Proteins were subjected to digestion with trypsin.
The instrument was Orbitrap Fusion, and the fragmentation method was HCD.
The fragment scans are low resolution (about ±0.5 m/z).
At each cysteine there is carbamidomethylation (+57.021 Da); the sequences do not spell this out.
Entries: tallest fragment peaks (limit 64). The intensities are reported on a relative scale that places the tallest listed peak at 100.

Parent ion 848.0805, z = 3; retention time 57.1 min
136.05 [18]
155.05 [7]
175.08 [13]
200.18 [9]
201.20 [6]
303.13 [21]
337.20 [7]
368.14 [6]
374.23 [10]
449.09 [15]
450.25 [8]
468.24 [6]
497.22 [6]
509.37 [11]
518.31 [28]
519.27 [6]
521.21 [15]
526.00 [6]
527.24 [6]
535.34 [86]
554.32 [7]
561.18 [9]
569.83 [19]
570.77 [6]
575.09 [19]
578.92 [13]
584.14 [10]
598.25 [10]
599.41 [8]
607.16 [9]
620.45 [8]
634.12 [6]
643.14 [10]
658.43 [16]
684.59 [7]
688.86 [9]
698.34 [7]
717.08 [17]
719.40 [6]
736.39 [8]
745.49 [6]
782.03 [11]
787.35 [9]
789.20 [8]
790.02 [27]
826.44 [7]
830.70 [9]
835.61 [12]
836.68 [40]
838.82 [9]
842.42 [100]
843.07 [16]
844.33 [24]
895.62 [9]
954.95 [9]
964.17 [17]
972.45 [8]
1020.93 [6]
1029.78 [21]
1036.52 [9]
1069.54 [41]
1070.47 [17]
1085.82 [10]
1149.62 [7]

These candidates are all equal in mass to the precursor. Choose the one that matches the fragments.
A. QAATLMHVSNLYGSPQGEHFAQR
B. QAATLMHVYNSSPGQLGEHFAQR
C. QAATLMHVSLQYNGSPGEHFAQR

Candidate A: QAATLMHVSNLYGSPQGEHFAQR. Compare the matched b and y ions: 21 for A, 13 for B and 14 for C.

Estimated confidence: confident
Peak identities: Y immonium 136.05, y1 175.08, b2 200.18, y2 303.13, y3 374.23, b5-NH3 468.24, y13+++ 497.22, y4 521.21, b10++ 527.24, y14+++ or y9++ 535.34, y10++ 578.92, b11++ 584.14, b6-H2O or y11-H2O++ 598.25, y11++ 607.16, y17+++ 643.14, y5 658.43, y12++ 688.86, y13-H2O++ or b7-NH3 736.39, y13++ 745.49, y21+++ 782.03, y6 787.35, b22+++ 790.02, y7-H2O 826.44, precursor-H2O+++ 842.42, y7 844.33, y16++ 895.62, y17-H2O++ 954.95, y17++ 964.17, y8 972.45, y18++ 1029.78, b10-NH3 1036.52, y9 1069.54, y9 13C 1070.47, b11-NH3 1149.62